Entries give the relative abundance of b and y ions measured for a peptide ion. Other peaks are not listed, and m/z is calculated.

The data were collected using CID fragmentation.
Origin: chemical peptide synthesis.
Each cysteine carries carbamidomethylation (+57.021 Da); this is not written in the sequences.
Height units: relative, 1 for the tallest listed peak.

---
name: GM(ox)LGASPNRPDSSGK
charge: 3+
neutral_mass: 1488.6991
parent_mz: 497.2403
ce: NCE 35
mz: [147.113, 204.134, 205.064, 247.116, 291.166, 295.643, 318.148, 373.693, 375.170, 378.198, 430.715, 446.207, 450.721, 479.241, 522.757, 533.239, 556.761, 558.276, 586.786, 590.278, 600.277, 630.292, 643.328, 643.793, 672.304, 744.334, 746.379, 900.436, 957.475, 1044.507]
intensity: [0.001, 0.001, 0.155, 0.001, 0.002, 0.001, 0.096, 0.002, 0.013, 0.012, 0.004, 0.021, 0.007, 0.091, 0.095, 0.007, 0.005, 0.081, 0.522, 0.008, 0.001, 0.003, 1.000, 1.000, 0.002, 0.001, 0.002, 0.001, 0.001, 0.001]
annotation: ["y1", "y2", "b2", "y5++", "y3", "y6++", "b3", "y7++", "b4", "y4", "y8++", "b5", "b9++", "y9++", "y10++", "b6", "b11++", "y11++", "y12++", "y6", "b12++", "b7", "y13++", "b13++", "b14++", "b8", "y7", "b9", "y9", "y10"]

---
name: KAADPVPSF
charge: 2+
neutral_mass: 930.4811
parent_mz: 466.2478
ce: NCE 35
mz: [166.086, 200.139, 242.132, 253.118, 271.176, 291.666, 340.192, 350.171, 383.708, 386.203, 449.239, 483.256, 546.292, 582.325, 661.319, 679.377, 732.356, 766.409, 803.393]
intensity: [0.037, 0.002, 0.001, 0.012, 0.008, 0.001, 0.025, 0.863, 0.022, 0.036, 0.004, 0.003, 0.030, 1.000, 0.010, 0.007, 0.002, 0.085, 0.001]
annotation: ["y1", "b2", "b5++", "y2", "b3", "b6++", "b7++", "y3", "b8++", "b4", "y4", "b5", "y5", "b6", "y6", "b7", "y7", "b8", "y8"]

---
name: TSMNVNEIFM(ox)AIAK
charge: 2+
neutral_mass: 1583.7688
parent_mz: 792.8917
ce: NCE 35
mz: [320.127, 331.234, 402.271, 405.233, 434.170, 469.754, 533.239, 549.307, 576.310, 633.332, 647.282, 696.375, 698.852, 742.368, 776.324, 809.459, 889.408, 938.502, 1036.477, 1052.544, 1151.613, 1183.512, 1254.549, 1265.656, 1367.633, 1396.696, 1438.671]
intensity: [0.004, 0.053, 0.073, 0.007, 0.062, 0.002, 0.255, 0.142, 0.010, 0.042, 0.058, 0.508, 0.418, 0.084, 0.114, 0.288, 0.122, 0.229, 0.058, 1.000, 0.191, 0.038, 0.063, 0.227, 0.219, 0.021, 0.083]
annotation: ["b3", "y3", "y4", "y7++", "b4", "y8++", "b5", "y5", "y10++", "y11++", "b6", "y6", "y12++", "y13++", "b7", "y7", "b8", "y8", "b9", "y9", "y10", "b10", "b11", "y11", "b12", "y12", "b13"]

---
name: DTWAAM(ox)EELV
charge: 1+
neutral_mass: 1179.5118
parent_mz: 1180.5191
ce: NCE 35
mz: [360.213, 403.161, 474.198, 489.255, 545.235, 636.291, 692.271, 707.328, 778.365, 821.313, 950.356, 964.444, 1063.440, 1065.492]
intensity: [0.001, 0.001, 0.003, 0.002, 0.007, 0.022, 0.053, 0.024, 0.024, 0.084, 0.317, 0.048, 1.000, 0.015]
annotation: ["y3", "b3", "b4", "y4", "b5", "y5", "b6", "y6", "y7", "b7", "b8", "y8", "b9", "y9"]

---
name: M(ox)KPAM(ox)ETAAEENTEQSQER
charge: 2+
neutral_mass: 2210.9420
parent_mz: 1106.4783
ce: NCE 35
mz: [432.220, 519.252, 611.260, 647.311, 668.281, 720.305, 776.353, 811.350, 877.401, 884.868, 963.427, 991.444, 1032.961, 1092.470, 1120.487, 1221.513, 1249.529, 1320.566, 1391.603, 1492.651, 1565.646, 1621.694, 1693.704, 1768.729, 1936.819]
intensity: [0.037, 0.275, 0.050, 0.687, 0.076, 0.049, 0.029, 0.263, 0.364, 0.133, 0.050, 1.000, 0.071, 0.064, 0.548, 0.063, 0.577, 0.281, 0.561, 0.427, 0.180, 0.101, 0.203, 0.121, 0.771]
annotation: ["y3", "y4", "b11++", "y5", "b12++", "b6", "y6", "y14++", "y7", "y15++", "b9", "y8", "y18++", "b10", "y9", "b11", "y10", "y11", "y12", "y13", "b14", "y14", "b15", "y15", "y17"]

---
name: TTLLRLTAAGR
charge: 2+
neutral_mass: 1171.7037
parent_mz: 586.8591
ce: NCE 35
mz: [175.119, 203.103, 232.140, 238.135, 293.190, 294.677, 303.178, 316.187, 372.727, 374.215, 400.255, 429.269, 429.271, 471.293, 475.262, 485.811, 536.335, 588.346, 698.456, 744.448, 799.504, 857.532, 870.541, 941.578, 970.616, 998.599]
intensity: [0.293, 0.125, 0.074, 0.008, 0.013, 0.019, 0.261, 0.132, 0.152, 0.271, 0.082, 0.166, 0.166, 0.438, 0.586, 0.365, 0.181, 0.088, 0.120, 0.056, 0.225, 0.008, 0.357, 0.479, 0.085, 1.000]
annotation: ["y1", "b2", "y2", "y5++", "b5++", "y6++", "y3", "b3", "y7++", "y4", "b7++", "y8++", "b4", "b9++", "y5", "y9++", "y10++", "y6", "b6", "y7", "b7", "y8", "b8", "b9", "y9", "b10"]

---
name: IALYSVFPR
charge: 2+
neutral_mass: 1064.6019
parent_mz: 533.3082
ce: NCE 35
mz: [175.119, 185.128, 272.172, 298.213, 303.174, 419.240, 441.248, 461.276, 476.766, 518.309, 548.308, 605.341, 647.376, 768.404, 794.445, 881.488, 891.497, 952.525]
intensity: [0.018, 0.248, 0.229, 0.219, 0.014, 1.000, 0.297, 0.229, 0.029, 0.423, 0.079, 0.764, 0.425, 0.686, 0.126, 0.753, 0.010, 0.115]
annotation: ["y1", "b2", "y2", "b3", "y5++", "y3", "y7++", "b4", "y8++", "y4", "b5", "y5", "b6", "y6", "b7", "y7", "b8", "y8"]

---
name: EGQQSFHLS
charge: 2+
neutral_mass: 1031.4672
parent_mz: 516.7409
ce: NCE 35
mz: [187.071, 219.134, 252.134, 315.130, 356.193, 359.680, 423.709, 443.188, 452.220, 464.220, 503.261, 530.221, 590.293, 677.289, 718.352, 814.348, 846.410, 903.432, 927.432]
intensity: [0.001, 0.047, 0.006, 0.032, 0.281, 0.009, 0.093, 0.051, 0.013, 0.121, 0.430, 0.014, 1.000, 0.033, 0.217, 0.030, 0.011, 0.003, 0.005]
annotation: ["b2", "y2", "y4++", "b3", "y3", "y6++", "y7++", "b4", "y8++", "b8++", "y4", "b5", "y5", "b6", "y6", "b7", "y7", "y8", "b8"]